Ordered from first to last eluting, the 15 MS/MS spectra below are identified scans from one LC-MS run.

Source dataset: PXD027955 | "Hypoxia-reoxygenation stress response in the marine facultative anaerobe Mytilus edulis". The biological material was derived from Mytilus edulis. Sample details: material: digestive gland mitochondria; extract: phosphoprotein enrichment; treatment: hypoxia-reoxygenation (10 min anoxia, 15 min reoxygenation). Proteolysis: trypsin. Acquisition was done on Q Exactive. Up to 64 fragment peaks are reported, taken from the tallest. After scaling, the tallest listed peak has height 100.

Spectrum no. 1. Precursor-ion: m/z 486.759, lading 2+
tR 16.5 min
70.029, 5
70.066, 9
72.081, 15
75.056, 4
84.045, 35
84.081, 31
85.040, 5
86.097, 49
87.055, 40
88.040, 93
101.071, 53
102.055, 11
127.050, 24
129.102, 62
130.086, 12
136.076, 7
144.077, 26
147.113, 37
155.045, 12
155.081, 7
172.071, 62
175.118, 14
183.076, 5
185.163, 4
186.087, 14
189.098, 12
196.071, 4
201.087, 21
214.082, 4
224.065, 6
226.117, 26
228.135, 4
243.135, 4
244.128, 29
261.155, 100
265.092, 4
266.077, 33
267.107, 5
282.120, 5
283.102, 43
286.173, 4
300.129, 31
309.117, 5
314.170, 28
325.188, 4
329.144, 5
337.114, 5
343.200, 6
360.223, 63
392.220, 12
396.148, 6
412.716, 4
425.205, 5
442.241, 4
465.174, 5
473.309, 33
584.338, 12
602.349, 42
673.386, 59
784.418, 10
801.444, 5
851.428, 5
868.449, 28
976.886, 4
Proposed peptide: NGQAEIVNK (prob. 0.99)
Formula: C40H69N13O15
Monoisotopic mass: 971.5036 Da
Explained intensity: 74%
Bond coverage: 7 of 8
Taxon: Mytilus edulis
Measured neutral mass: 971.503 Da
Order not fixed by the main ion series: N1-G2
What each peak is:
261.155	y2+
360.223	y3+
129.102	y1-H2O+
172.071	b2+
673.386	y6+
101.071	Imm-Q
86.097	Imm-L/I
283.102	b3-NH3+
602.349	y5+
87.055	a1+
147.113	y1+
84.045	Imm-E-H2O
473.309	y4+
84.081	Imm-K-NH3
300.129	b3+
244.128	y2-NH3+
314.170	int(AEI)
144.077	a2+
201.087	int(AE)
72.081	Imm-V
186.087	int(GQ)
130.086	y1-NH3+
155.045	b2-NH3+
584.338	y5-H2O+
392.220	y7-H2O++
102.055	Imm-E
784.418	y7-NH3+
343.200	y3-NH3+
183.076	int(AE-H2O)
329.144	int(QAE)
282.120	b3-H2O+
801.444	y7+
243.135	int(EI)

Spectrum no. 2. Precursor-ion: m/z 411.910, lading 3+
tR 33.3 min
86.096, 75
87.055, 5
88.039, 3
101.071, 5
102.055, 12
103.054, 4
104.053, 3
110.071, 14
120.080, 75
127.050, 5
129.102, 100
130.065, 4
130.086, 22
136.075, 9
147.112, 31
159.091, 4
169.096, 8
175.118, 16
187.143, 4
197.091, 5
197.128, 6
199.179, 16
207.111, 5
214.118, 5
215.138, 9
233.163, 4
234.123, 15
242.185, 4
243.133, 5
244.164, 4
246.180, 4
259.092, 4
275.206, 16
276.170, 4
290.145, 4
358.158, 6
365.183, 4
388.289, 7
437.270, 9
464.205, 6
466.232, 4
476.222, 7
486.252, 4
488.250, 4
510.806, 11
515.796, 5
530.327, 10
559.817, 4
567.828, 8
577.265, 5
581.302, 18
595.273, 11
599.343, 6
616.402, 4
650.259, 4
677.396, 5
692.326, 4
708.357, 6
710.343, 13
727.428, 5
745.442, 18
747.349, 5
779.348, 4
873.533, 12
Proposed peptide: VNFKEEVIKK (prob. 0.99)
Formula: C57H96N14O16
Monoisotopic mass: 1232.7129 Da
Explained intensity: 62%
Bond coverage: 8 of 9
Taxon: Mytilus edulis
Measured neutral mass: 1232.708 Da
Order not fixed by the main ion series: E6-V7
What each peak is:
129.102	y1-H2O+
120.080	Imm-F
86.096	Imm-L/I
147.112	y1+
130.086	y1-NH3+
745.442	y6+
275.206	y2+
102.055	Imm-E
873.533	y7+
510.806	y8++
437.270	y7++
567.828	y9++
388.289	y3+
358.158	int(EEV)
197.091	b2-NH3+
214.118	b2+
727.428	y6-H2O+
87.055	Imm-N
276.170	int(FK)
616.402	y5+
259.092	int(EE)
486.252	int(KEEV)
242.185	int(IK)
365.183	b6-H2O++

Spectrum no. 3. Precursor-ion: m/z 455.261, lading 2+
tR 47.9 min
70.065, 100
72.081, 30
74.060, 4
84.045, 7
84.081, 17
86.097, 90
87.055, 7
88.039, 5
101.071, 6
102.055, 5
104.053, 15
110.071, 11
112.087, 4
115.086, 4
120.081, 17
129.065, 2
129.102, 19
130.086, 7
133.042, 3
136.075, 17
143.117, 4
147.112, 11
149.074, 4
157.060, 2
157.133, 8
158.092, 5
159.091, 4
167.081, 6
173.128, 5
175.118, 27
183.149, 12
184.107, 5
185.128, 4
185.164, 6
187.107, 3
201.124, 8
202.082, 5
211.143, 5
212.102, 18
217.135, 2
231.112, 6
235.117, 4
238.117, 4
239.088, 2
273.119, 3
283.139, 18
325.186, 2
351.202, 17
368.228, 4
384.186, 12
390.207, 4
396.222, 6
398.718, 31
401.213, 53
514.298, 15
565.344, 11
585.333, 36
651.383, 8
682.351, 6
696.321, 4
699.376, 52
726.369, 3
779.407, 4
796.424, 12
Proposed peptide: LPNALPER (prob. 0.99)
Formula: C40H68N12O12
Monoisotopic mass: 908.5080 Da
Explained intensity: 66%
Bond coverage: 6 of 7
Taxon: Mytilus edulis
Measured neutral mass: 908.507 Da
Order not fixed by the main ion series: P6-E7
What each peak is:
70.065	Imm-P
86.097	Imm-L/I
401.213	y3+
699.376	y6+
585.333	y5+
398.718	y7++
175.118	y1+
283.139	int(PNA)
212.102	int(PN)
514.298	y4+
183.149	a2+
384.186	y3-NH3+
796.424	y7+
157.133	int(AL-CO)
84.045	Imm-E-H2O
87.055	Imm-N
682.351	y6-NH3+
396.222	b4+
102.055	Imm-E
211.143	b2+
184.107	int(PN-CO)
158.092	y1-NH3+
185.128	int(AL)
368.228	a4+
112.087	Imm-R-NH3
779.407	y7-NH3+
390.207	y7-NH3++
325.186	b3+

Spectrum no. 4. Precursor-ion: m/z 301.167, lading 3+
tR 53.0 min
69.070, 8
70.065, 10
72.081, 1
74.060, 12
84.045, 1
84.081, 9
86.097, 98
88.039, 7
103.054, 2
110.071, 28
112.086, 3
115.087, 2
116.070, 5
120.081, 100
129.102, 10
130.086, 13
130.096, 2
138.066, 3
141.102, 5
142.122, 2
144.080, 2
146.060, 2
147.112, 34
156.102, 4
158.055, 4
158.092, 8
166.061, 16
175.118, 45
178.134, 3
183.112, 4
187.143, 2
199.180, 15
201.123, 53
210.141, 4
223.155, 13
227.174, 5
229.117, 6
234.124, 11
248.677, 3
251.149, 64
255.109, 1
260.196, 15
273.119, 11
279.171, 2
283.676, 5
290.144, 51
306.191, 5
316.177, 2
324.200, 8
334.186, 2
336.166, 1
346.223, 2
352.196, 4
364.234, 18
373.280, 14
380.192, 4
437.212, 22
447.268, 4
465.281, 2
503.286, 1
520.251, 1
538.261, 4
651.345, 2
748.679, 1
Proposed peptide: IHLTFDR (prob. 0.99)
Formula: C41H64N12O11
Monoisotopic mass: 900.4818 Da
Explained intensity: 62%
Bond coverage: 5 of 6
Taxon: Mytilus edulis
Measured neutral mass: 900.479 Da
Order not fixed by the main ion series: I1-H2
What each peak is:
120.081	Imm-F
86.097	Imm-L/I
251.149	b2+
290.144	y2+
175.118	y1+
110.071	Imm-H
437.212	y3+
364.234	b3+
223.155	a2+
74.060	Imm-T
273.119	y2-NH3+
158.092	y1-NH3+
88.039	Imm-D
447.268	b4-H2O+
538.261	y4+
352.196	int(HLT)
112.086	Imm-R-NH3
334.186	int(HLT-H2O)
346.223	b3-H2O+
465.281	b4+
651.345	y5+
520.251	y4-H2O+

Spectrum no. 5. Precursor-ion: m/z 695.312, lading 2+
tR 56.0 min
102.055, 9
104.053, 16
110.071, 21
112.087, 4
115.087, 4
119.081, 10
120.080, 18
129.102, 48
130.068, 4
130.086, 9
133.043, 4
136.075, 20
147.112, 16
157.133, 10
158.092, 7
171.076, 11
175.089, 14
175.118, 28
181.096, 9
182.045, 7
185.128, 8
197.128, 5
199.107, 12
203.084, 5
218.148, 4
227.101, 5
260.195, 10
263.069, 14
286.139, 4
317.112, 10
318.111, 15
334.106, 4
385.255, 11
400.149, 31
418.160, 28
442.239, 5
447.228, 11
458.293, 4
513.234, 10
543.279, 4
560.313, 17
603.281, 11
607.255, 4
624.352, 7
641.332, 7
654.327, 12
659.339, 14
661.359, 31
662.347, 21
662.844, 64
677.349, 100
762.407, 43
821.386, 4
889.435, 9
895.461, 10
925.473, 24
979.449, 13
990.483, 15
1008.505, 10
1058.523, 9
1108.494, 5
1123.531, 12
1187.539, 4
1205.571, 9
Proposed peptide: MADM(+15.99)YTTLNASR (prob. 0.99)
Formula: C56H92N16O21S2
Monoisotopic mass: 1388.6064 Da
Explained intensity: 29%
Bond coverage: 8 of 11
Measured neutral mass: 1388.609 Da
Order not fixed by the main ion series: M1-A2, N9-S11
What each peak is:
762.407	y7+
661.359	y6+
175.118	y1+
925.473	y8+
136.075	Imm-Y
560.313	y5+
104.053	Imm-M
318.111	b3+
175.089	a2+
1123.531	y10-CH4SO+
447.228	y4+
1008.505	y9-CH4SO+
158.092	y1-NH3+
203.084	b2+
334.106	int(ADM(+15.99))
112.087	Imm-R-NH3
1187.539	y10+

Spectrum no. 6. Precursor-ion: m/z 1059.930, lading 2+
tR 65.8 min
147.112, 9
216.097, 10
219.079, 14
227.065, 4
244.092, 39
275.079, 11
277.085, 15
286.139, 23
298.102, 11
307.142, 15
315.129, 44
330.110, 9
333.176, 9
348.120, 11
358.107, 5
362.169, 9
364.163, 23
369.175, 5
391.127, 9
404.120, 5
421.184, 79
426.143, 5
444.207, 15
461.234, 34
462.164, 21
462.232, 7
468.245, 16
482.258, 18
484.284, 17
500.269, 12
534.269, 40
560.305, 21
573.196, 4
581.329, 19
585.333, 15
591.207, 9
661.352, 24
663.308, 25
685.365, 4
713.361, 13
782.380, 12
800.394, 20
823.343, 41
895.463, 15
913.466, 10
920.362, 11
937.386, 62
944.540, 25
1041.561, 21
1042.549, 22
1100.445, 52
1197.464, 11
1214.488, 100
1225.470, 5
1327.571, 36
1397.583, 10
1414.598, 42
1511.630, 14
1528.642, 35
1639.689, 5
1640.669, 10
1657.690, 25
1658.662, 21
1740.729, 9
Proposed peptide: NEAM(+15.99)ENSLNYNC(+57.02)ELGGC(+57.02)K (prob. 0.99)
Formula: C83H131N25O34S3
Monoisotopic mass: 2117.8452 Da
Explained intensity: 69%
Bond coverage: 16 of 17
Taxon: Mytilus edulis
Measured neutral mass: 2117.845 Da
Order not fixed by the main ion series: N1-E2
What each peak is:
1214.488	y10+
421.184	y4+
937.386	y8+
1100.445	y9+
315.129	b3+
1414.598	y12+
823.343	y7+
534.269	y5+
244.092	b2+
1327.571	y11+
1528.642	y13+
1657.690	y14+
663.308	y6+
364.163	y3+
462.164	b4+
444.207	int(ENSL)
307.142	y2+
277.085	int(M(+15.99)E)
219.079	int(AM(+15.99))
1511.630	y13-NH3+
298.102	b3-NH3+
348.120	int(EAM(+15.99))
1197.464	y10-NH3+
920.362	y8-NH3+
275.079	int(NC(+57.02))
1640.669	y14-NH3+
216.097	a2+
1397.583	y12-NH3+
1740.729	y15-CH4SO+
147.112	y1+
330.110	int(EAM(+15.99)-H2O)
391.127	int(M(+15.99)EN)
591.207	b5+
1639.689	y14-H2O+
404.120	int(NC(+57.02)E)
573.196	b5-H2O+
227.065	b2-NH3+

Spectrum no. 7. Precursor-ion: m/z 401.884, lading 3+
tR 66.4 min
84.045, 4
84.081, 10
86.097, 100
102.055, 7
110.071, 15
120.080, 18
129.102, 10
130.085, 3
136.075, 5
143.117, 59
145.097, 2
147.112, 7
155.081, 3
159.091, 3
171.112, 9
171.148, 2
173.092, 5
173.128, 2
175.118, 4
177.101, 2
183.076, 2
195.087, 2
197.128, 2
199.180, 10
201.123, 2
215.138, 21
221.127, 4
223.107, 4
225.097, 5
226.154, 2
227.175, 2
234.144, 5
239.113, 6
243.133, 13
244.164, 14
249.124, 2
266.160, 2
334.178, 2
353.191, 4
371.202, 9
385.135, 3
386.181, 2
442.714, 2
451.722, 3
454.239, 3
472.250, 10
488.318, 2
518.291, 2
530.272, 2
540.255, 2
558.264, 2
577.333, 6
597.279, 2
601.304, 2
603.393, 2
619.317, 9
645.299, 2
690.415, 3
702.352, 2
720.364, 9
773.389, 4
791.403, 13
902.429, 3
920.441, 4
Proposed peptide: GILEATFTHSK (prob. 0.99)
Formula: C54H86N14O17
Monoisotopic mass: 1202.6295 Da
Explained intensity: 84%
Bond coverage: 9 of 10
Taxon: Mytilus edulis
Measured neutral mass: 1202.630 Da
Order not fixed by the main ion series: G1-I2
What each peak is:
86.097	Imm-L/I
143.117	a2+
215.138	int(LE-CO)
120.080	Imm-F
110.071	Imm-H
791.403	y7+
243.133	int(LE)
472.250	y4+
129.102	y1-H2O+
199.180	int(IL-CO)
84.081	Imm-K-NH3
619.317	y5+
720.364	y6+
371.202	y3+
171.112	b2+
147.112	y1+
102.055	Imm-E
239.113	int(TH)
234.144	y2+
173.092	int(AT)
225.097	int(HS)
84.045	Imm-E-H2O
353.191	y3-H2O+
773.389	y7-H2O+
920.441	y8+
221.127	int(TF-CO)
130.085	y1-NH3+
451.722	y8-H2O++
155.081	int(AT-H2O)
454.239	y4-H2O+
902.429	y8-H2O+
227.175	int(IL)
601.304	y5-H2O+
702.352	y6-H2O+
177.101	y3-H2O++
145.097	int(AT-CO)
386.181	int(FTH)
249.124	int(TF)

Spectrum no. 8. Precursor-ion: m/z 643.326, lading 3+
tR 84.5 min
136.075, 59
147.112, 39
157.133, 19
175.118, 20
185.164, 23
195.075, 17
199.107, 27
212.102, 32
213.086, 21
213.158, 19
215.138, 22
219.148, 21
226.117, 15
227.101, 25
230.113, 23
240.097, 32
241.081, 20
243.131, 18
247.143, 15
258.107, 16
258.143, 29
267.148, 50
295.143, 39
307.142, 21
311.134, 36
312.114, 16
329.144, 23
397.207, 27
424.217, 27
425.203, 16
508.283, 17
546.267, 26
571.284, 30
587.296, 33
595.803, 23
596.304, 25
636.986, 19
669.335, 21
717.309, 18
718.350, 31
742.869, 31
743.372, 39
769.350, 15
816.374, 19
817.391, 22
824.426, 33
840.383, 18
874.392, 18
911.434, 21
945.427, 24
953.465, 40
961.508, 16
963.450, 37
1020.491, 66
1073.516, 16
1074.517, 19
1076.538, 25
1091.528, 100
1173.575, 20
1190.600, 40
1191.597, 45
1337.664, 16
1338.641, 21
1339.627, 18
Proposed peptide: VLIEDYNKETSQFSVR (prob. 0.90)
Formula: C85H134N22O29
Monoisotopic mass: 1926.9687 Da
Explained intensity: 12%
Bond coverage: 5 of 15
Taxon: Mytilus edulis
Measured neutral mass: 1926.956 Da
Order not fixed by the main ion series: V1-L2, I3-K8, T10-Q12, F13-V15
What each peak is:
136.075	Imm-Y
953.465	y8+
824.426	y7+
185.164	a2+
175.118	y1+
213.158	b2+
508.283	y4+

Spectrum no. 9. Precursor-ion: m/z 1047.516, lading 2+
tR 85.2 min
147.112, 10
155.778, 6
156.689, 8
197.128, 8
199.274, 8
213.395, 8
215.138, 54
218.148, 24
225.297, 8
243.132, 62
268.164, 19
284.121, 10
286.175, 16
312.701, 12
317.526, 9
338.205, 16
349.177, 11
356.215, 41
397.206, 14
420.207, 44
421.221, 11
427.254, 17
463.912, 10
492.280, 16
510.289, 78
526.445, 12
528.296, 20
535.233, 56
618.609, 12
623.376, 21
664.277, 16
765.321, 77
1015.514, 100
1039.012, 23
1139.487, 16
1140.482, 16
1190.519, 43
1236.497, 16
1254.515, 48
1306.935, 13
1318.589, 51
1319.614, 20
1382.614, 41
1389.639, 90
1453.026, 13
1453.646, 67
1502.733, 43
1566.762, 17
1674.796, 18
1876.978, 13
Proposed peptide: ELLATIAKDNM(+15.99)ITEDSDAK (prob. 0.99)
Formula: C87H148N22O35S
Monoisotopic mass: 2093.0198 Da
Explained intensity: 79%
Bond coverage: 14 of 18
Measured neutral mass: 2093.017 Da
Order not fixed by the main ion series: E1-L2, N10-I12, S16-D17
What each peak is:
1015.514	p-CH4SO++
1389.639	y13-CH4SO+
510.289	b5-H2O+
765.321	y7+
1453.646	y13+
243.132	b2+
535.233	y5+
215.138	a2+
1254.515	y11+
420.207	y4+
1502.733	y14-CH4SO+
1190.519	y11-CH4SO+
356.215	b3+
1382.614	y12+
218.148	y2+
1039.012	p-NH3++
623.376	b6-H2O+
528.296	b5+
268.164	int(LAT-H2O)
1674.796	b15+
427.254	b4+
286.175	int(LAT)
664.277	y6+
338.205	b3-H2O+
1236.497	y11-H2O+
1139.487	y10+
1140.482	y10+ 13C
147.112	y1+

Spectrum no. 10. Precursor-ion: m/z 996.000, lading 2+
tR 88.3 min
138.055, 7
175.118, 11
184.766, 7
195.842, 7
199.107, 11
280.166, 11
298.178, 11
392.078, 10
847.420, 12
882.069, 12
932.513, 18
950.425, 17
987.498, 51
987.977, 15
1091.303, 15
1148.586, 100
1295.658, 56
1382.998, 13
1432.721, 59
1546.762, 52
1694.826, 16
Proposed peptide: SPIFNHFSETINGASTLR (prob. 0.90)
Formula: C88H135N25O28
Monoisotopic mass: 1989.9908 Da
Explained intensity: 75%
Bond coverage: 7 of 17
Taxon: Mytilus edulis
Measured neutral mass: 1989.985 Da
Order not fixed by the main ion series: S1-I3, S8-E9, T10-L17
What each peak is:
1148.586	y11+
1432.721	y13+
1295.658	y12+
1546.762	y14+
987.498	p-NH3++
932.513	y9+
847.420	y15++
175.118	y1+
298.178	b3+
280.166	b3-H2O+

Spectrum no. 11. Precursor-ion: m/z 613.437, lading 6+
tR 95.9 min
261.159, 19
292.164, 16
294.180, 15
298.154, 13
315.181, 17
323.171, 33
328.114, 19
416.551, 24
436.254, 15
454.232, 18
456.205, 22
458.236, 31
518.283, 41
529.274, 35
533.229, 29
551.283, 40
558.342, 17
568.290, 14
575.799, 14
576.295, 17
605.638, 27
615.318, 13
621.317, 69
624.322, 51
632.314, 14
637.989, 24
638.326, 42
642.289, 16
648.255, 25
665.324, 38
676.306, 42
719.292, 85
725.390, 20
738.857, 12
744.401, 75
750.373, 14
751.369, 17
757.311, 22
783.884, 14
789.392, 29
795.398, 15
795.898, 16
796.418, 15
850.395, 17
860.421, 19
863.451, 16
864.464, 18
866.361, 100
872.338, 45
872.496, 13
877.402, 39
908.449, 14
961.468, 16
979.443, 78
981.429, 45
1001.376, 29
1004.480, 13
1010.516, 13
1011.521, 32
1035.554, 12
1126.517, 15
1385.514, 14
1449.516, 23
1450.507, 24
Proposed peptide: KPDDWDDEM(+15.99)DGEWEPPQIDNPDYKGEWKPK (prob. 0.99)
Formula: C163H227N39O57S
Monoisotopic mass: 3674.5784 Da
Explained intensity: 42%
Bond coverage: 16 of 29
Taxon: Mytilus edulis
Measured neutral mass: 3674.578 Da
Order not fixed by the main ion series: K1-D4, M9-E12, W13-E14, P16-Q17, D19-N20, G25-E26, W27-K30
What each peak is:
744.401	y6+
624.322	y10++
872.338	b7+
638.326	y16+++ 13C
518.283	y8++
551.283	int(PPQID)
665.324	int(PPQIDN)
323.171	b3-H2O+
1001.376	b8+
605.638	y15+++
637.989	y16+++
416.551	y10+++
1450.507	b12+ 13C
1449.516	b12+
757.311	b6+
456.205	b4+
328.114	int(PDD)
558.342	y4+
642.289	b5+
795.898	y13++ 13C
795.398	y13++
436.254	int(PPQI)
1385.514	b12-CH4SO+
575.799	y9++
615.318	y10-H2O++
872.496	y7+
738.857	y12++
1035.554	y8+

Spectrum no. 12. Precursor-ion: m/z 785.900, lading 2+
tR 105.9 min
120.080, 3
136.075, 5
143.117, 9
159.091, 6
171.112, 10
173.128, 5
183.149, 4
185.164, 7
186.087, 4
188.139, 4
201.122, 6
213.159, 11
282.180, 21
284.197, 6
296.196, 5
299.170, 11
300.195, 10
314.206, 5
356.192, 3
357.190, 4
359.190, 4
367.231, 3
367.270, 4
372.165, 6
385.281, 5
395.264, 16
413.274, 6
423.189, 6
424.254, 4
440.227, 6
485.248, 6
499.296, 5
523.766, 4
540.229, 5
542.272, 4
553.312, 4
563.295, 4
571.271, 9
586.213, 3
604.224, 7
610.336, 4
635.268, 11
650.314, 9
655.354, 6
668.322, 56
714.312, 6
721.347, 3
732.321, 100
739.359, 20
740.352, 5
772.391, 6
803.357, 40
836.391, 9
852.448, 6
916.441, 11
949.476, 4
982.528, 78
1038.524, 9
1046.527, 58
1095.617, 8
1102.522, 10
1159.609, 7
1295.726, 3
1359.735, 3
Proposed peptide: GILGQWIAPPDM(+15.99)EK (prob. 0.99)
Formula: C71H111N17O21S
Monoisotopic mass: 1569.7861 Da
Explained intensity: 51%
Bond coverage: 8 of 13
Taxon: Mytilus edulis
Measured neutral mass: 1569.785 Da
Order not fixed by the main ion series: G1-I2, G4-Q5, P10-D11, M12-K14
What each peak is:
732.321	y6+
668.322	y6-CH4SO+
803.357	y7+
282.180	int(IAP)
739.359	y7-CH4SO+
299.170	int(LGQ)
916.441	y8+
635.268	y5+
1102.522	y9+
171.112	b2+
143.117	a2+
571.271	y5-CH4SO+
1038.524	y9-CH4SO+
284.197	b3+
714.312	y6-H2O+
423.189	y3+
655.354	b6+
372.165	int(GQW)
159.091	Imm-W
852.448	y8-CH4SO+
485.248	int(LGQW)
359.190	y3-CH4SO+
586.213	int(PPDM(+15.99)E)

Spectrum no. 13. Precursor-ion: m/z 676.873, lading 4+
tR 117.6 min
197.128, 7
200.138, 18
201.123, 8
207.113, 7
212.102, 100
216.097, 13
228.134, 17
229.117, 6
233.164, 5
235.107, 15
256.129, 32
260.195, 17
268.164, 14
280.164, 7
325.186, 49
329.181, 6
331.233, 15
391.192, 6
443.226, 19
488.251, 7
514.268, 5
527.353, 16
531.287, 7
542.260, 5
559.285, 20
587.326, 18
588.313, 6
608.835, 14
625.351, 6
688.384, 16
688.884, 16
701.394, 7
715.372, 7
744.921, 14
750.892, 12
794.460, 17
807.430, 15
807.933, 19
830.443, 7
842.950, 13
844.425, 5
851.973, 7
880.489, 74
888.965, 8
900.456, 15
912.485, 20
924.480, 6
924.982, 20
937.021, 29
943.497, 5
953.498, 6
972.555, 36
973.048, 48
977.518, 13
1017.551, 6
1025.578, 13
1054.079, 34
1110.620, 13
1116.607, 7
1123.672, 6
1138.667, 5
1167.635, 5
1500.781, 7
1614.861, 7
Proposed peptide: SSVPNIYAIGDVLHDRPELTPVAIK (prob. 0.99)
Formula: C122H198N32O37
Monoisotopic mass: 2703.4596 Da
Explained intensity: 51%
Bond coverage: 14 of 24
Measured neutral mass: 2703.463 Da
Order not fixed by the main ion series: S1-P4, H14-D15, R16-T20, P21-V22, I24-K25
What each peak is:
880.489	y16++
325.186	int(PNI)
973.048	y18++ 13C
972.555	y18++
1054.079	y19++
256.129	b3-H2O+
937.021	y17++
559.285	int(PNIYA)
587.326	y16+++
794.460	y14++
260.195	y2+
527.353	y5+
688.884	y12++ 13C
688.384	y12++
331.233	y3+
744.921	y13++
268.164	int(PVA)
1110.620	y20++
851.973	y15++
488.251	int(PNIY)
1123.672	y10+
391.192	int(NIY)
1167.635	y21++

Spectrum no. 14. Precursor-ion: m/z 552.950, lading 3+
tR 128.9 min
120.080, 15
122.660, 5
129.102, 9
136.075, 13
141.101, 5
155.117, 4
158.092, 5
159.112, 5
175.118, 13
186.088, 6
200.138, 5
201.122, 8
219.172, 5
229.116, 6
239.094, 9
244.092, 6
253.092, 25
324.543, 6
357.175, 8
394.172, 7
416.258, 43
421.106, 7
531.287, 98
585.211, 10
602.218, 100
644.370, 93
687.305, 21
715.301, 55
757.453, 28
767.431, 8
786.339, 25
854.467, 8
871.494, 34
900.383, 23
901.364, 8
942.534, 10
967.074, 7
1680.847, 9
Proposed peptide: HDAYDIANLLDQIR (prob. 0.99)
Formula: C72H113N21O24
Monoisotopic mass: 1655.8267 Da
Explained intensity: 84%
Bond coverage: 9 of 13
Taxon: Mytilus edulis
Measured neutral mass: 1655.828 Da
Order not fixed by the main ion series: H1-D2, A3-D5, Q12-I13
What each peak is:
602.218	b5+
531.287	y4+
644.370	y5+
715.301	b6+
416.258	y3+
871.494	y7+
757.453	y6+
786.339	b7+
253.092	b2+
900.383	b8+
687.305	a6+
136.075	Imm-Y
175.118	y1+
942.534	y8+
357.175	int(LDQ)
201.122	int(DI-CO)
854.467	y7-NH3+
244.092	int(DQ)
186.088	int(AN)
229.116	int(DI)
158.092	y1-NH3+

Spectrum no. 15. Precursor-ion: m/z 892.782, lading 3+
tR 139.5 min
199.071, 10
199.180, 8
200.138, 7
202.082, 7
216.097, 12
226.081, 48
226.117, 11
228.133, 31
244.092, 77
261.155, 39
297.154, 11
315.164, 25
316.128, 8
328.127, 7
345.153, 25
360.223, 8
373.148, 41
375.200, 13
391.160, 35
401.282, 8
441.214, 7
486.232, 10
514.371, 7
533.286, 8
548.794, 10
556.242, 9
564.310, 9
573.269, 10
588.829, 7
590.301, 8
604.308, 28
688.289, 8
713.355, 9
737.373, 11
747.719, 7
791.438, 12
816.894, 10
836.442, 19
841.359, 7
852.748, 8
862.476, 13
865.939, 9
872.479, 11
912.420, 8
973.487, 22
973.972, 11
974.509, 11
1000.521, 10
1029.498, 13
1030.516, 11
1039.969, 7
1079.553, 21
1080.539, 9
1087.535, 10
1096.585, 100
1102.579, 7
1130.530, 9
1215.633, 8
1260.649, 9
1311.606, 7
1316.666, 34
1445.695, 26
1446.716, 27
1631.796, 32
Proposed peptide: ENFLNINSLWEGYPHANLGFVNK (prob. 0.99)
Formula: C124H178N32O35
Monoisotopic mass: 2675.3132 Da
Explained intensity: 61%
Bond coverage: 11 of 22
Taxon: Mytilus edulis
Measured neutral mass: 2675.324 Da
Order not fixed by the main ion series: E1-N2, L4-I6, N7-L9, W10-E11, G12-Y13, P14-H15, N17-L18, G19-F20, N22-K23
What each peak is:
1096.585	y10+
244.092	b2+
226.081	b2-H2O+
373.148	b3-H2O+
261.155	y2+
391.160	b3+
1316.666	y12+
1631.796	y14+
228.133	int(LN)
315.164	int(INS)
973.487	y17++
1079.553	y10-NH3+
375.200	int(NFL)
862.476	y8+
791.438	y7+
216.097	a2+
297.154	int(INS-H2O)
548.794	y10++
486.232	b4-H2O+
564.310	y5+
713.355	b6-H2O+
360.223	y3+
316.128	int(WE)
590.301	int(PHANLG)
202.082	int(NS)
200.138	int(LN-CO)